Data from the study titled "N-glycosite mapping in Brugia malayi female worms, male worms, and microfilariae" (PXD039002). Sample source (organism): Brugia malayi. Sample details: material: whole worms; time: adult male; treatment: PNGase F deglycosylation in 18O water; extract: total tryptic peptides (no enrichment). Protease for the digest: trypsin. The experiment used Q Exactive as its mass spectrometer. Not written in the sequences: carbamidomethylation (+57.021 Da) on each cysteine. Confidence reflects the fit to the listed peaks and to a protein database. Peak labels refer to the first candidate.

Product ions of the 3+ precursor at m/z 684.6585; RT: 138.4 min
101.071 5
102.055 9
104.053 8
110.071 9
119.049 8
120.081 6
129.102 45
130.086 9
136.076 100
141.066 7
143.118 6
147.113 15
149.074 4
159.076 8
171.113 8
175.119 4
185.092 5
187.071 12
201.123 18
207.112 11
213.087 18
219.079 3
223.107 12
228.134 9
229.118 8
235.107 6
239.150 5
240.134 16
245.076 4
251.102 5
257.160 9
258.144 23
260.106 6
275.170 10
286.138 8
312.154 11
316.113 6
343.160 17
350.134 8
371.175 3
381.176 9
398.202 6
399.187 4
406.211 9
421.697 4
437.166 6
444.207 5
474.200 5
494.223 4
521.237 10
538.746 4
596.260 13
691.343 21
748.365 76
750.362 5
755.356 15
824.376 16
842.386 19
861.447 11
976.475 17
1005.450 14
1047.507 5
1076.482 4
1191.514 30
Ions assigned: 101.071 imm. Q; 102.055 imm. E; 104.053 imm. M; 129.102 y1-H2O; 130.086 y1-NH3; 136.076 imm. Y; 143.118 internal IG-CO; 147.113 y1; 159.076 a2; 171.113 internal IG; 185.092 internal PD-CO; 187.071 b2; 201.123 internal DI-CO; 207.112 internal YA-CO; 213.087 internal PD; 223.107 internal SY-CO; 228.134 internal IGG; 229.118 internal DI; 235.107 internal YA; 245.076 internal DE; 251.102 internal SY; 257.160 y2-H2O; 258.144 y2-NH3; 260.106 internal MQ; 275.170 y2; 286.138 internal DIG; 312.154 internal PDV; 316.113 b3; 343.160 internal DIGG; 350.134 internal YAD; 399.187 internal PDVS; 406.211 y3; 421.697 b8++; 437.166 internal SYAD; 444.207 b4; 494.223 b9-H2O++; 521.237 y4; 538.746 b10++; 596.260 b11++; 691.343 y6; 748.365 y7; 755.356 b7; 824.376 b8-H2O; 842.386 b8; 861.447 y8; 976.475 y9; 1005.450 b9; 1047.507 y10; 1076.482 b10; 1191.514 b11
First choice: ADEKPDVSYADIGGLDMQK - 99%
Mods: none
Molecular formula: C87H138N22O33S
Calculated mass: 2050.9517 Da
Mass error: +0.9 ppm
Matched intensity: 89%
Bonds covered: 14 of 18
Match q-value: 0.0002
Protein match: 26S proteasome subunit P45 family protein (Bma-rpt-3, A0A1P6BIG0)
Residues: 146-164
Protein's organism: Brugia malayi
Measured neutral mass: 2050.954 Da
Order not fixed by the main ion series: A1-D2, P5-V7, G14-L15